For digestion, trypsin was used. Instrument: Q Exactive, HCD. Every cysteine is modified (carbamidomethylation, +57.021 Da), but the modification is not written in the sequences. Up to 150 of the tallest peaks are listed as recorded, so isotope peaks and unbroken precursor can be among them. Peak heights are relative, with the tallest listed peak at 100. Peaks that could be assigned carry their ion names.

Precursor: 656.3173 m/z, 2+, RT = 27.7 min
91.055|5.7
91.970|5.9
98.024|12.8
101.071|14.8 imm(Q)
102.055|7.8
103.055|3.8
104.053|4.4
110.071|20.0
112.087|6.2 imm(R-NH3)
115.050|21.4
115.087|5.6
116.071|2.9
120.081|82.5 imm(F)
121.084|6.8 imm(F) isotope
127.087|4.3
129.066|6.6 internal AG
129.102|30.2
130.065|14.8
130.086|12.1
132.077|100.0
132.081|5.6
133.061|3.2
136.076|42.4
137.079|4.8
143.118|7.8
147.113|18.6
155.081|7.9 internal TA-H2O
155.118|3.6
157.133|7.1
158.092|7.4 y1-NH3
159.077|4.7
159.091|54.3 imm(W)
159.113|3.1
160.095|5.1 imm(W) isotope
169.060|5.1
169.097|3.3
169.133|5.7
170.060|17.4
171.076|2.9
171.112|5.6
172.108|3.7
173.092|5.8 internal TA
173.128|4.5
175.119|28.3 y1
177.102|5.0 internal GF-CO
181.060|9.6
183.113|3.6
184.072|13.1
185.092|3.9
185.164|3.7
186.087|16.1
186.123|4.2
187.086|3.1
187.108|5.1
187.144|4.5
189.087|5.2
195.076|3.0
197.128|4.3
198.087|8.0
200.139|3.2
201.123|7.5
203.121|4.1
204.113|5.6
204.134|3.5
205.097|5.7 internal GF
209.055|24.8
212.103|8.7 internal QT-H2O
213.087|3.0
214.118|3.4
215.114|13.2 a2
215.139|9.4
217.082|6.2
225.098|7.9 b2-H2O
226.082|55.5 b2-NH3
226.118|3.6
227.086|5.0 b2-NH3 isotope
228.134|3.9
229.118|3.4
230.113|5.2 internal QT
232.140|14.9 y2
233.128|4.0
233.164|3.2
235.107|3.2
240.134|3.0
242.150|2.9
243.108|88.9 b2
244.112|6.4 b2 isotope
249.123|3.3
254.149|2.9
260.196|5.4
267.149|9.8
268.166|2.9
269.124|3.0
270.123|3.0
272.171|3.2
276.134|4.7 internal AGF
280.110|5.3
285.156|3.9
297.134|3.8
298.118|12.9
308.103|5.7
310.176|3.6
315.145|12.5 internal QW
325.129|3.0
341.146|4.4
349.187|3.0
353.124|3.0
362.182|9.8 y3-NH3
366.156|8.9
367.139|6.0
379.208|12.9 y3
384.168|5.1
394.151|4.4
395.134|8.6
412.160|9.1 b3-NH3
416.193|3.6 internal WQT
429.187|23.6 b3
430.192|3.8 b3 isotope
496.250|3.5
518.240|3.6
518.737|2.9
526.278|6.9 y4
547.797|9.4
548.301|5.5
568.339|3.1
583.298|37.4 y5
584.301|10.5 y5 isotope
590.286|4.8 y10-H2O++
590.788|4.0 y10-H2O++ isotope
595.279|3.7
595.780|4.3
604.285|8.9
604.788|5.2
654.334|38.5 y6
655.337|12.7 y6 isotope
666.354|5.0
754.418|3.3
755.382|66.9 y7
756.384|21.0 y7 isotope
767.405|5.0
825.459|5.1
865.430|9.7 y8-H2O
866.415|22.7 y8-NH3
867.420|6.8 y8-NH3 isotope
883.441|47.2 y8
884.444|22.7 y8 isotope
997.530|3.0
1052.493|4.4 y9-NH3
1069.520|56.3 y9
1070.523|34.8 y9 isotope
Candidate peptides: {"NQWQTAGFFGR": "99%"}
Mods: none; Monoisotopic mass: 1310.6156 Da; Intensity explained: 55%; Cleavages seen: 9 of 10; Order taken from the database: N1-Q2